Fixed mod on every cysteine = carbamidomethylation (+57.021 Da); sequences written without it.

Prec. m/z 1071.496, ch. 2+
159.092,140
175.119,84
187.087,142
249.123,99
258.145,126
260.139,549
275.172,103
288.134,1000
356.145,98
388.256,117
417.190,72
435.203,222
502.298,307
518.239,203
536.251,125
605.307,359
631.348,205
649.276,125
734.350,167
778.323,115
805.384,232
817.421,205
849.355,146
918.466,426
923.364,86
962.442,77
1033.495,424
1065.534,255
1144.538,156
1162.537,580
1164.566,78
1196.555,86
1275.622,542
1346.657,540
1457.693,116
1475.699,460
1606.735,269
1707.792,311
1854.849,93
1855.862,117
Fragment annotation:
mz,ion
275.17,y2+ +QK
388.26,y3+ +L
502.30,y4+ +N
817.42,y6+ +WE
918.47,y7+ +T
1033.50,y8+ +D
1162.54,y9+ +E
1275.62,y10+ +L
1346.66,y11+ +A
1475.70,y12+ +E
1606.74,y13+ +M
1707.79,y14+ +T
1854.85,y15+ +F
288.13,b2+ +TW
435.20,b3+ +F
536.25,b4+ +T
258.15,y2-NH3+
1144.54,y9-H2O+
1457.69,y12-H2O+
417.19,b3-H2O+
518.24,b4-H2O+
649.28,b5-H2O+
778.32,b6-H2O+
849.36,b7-H2O+
962.44,b8-H2O+
260.14,a2+
249.12,int FT
159.09,immonium W
1855.86,y15+ 13C
Hits:
1) TWFTMEALEDTWENLQK (confidence 99%)
Chemical formula: C97H140N22O31S
Calculated mass: 2140.9776 Da
Bonds covered: 13 of 16
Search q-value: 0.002
Taxon: Nematostella vectensis
Cleavage: one end was not made by the enzyme
Stretches of unproven order: T1-W2, W12-E13, Q16-K17

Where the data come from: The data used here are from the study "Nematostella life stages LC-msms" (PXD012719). Sample organism: Nematostella vectensis. Peptides were generated by digestion with trypsin. Acquisition was done on Q Exactive. Peaks come from MaxQuant's processed lists, in which most multiply charged fragments are given as 1+.